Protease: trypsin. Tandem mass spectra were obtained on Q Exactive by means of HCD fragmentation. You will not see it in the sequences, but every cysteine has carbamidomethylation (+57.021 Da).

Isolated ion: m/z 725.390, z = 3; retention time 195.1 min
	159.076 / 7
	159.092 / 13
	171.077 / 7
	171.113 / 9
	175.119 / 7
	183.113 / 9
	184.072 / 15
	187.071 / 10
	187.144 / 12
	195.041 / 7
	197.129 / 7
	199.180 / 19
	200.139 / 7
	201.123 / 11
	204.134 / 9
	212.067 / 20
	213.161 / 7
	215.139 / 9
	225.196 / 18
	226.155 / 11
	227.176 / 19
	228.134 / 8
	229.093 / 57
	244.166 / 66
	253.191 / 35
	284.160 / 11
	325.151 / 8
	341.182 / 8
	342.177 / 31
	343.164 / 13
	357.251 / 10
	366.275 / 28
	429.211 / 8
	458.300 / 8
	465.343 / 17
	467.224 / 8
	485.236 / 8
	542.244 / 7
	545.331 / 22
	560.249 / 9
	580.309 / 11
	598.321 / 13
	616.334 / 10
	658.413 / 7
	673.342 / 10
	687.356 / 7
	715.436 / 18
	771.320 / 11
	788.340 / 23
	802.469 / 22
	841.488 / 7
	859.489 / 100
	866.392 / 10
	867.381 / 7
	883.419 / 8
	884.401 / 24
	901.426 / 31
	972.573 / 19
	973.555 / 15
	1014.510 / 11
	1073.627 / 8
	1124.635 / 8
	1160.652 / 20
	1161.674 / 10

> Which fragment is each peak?
244.166: y(2); 357.251: y(3); 458.300: y(4); 545.331: y(5); 658.413: y(6); 715.436: y(7); 802.469: y(8); 859.489: y(9); 972.573: y(10); 1073.627: y(11); 1160.652: y(12); 229.093: b(2); 342.177: b(3); 429.211: b(4); 788.340: b(7); 901.426: b(8); 1014.510: b(9); 226.155: y(2)-H2O; 212.067: b(2)-NH3; 325.151: b(3)-NH3; 771.320: b(7)-NH3; 883.419: b(8)-H2O; 884.401: b(8)-NH3; 171.113: internal LG; 183.113: internal LS-H2O; 187.144: internal TL-CO; 197.129: internal TL-H2O; 199.180: internal LI-CO; 200.139: internal NL-CO; 201.123: internal LS; 215.139: internal TL; 227.176: internal LI; 228.134: internal NL

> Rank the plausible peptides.
NNLSTEELISTLGSGISTLPK (confident)

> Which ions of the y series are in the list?
y2, y3, y4, y5, y6, y7, y8, y9, y10, y11 and y12.

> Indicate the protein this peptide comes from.
COMM domain-containing protein 6 (COMMD6, H0ZQL0), residues 140 to 160.

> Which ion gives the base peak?
m/z 859.489, ion y(9), the last 9 residues (GSGISTLPK), charge 1+.